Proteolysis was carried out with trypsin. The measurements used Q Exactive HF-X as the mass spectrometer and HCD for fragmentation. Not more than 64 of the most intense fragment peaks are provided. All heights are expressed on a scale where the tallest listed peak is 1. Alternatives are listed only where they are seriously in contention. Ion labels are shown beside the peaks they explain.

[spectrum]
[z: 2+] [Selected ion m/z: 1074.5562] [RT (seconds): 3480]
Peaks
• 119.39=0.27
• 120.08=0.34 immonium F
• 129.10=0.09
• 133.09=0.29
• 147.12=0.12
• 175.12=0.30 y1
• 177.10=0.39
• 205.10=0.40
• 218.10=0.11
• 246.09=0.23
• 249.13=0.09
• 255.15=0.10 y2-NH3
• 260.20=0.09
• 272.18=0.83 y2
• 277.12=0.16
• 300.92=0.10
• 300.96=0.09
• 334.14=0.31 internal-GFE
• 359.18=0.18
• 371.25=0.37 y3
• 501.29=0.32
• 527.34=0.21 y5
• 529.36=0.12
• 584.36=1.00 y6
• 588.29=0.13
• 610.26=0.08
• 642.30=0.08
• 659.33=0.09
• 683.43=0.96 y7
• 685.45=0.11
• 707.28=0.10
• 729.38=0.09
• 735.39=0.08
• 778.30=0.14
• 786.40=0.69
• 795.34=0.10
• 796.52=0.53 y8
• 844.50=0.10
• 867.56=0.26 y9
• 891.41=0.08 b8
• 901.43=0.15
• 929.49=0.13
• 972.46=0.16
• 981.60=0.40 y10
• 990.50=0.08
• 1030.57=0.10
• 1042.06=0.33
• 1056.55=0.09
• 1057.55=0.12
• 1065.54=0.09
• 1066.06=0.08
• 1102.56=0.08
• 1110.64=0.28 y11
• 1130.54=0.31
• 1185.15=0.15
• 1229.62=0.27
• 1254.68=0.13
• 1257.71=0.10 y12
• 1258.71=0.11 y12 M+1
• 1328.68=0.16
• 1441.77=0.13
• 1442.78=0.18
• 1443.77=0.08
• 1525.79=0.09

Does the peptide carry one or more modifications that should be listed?
Modifications to report: none.

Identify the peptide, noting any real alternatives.
* NEEGKGFEFENAIVGGVVPR 99%

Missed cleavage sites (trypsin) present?
missed=1; after K5.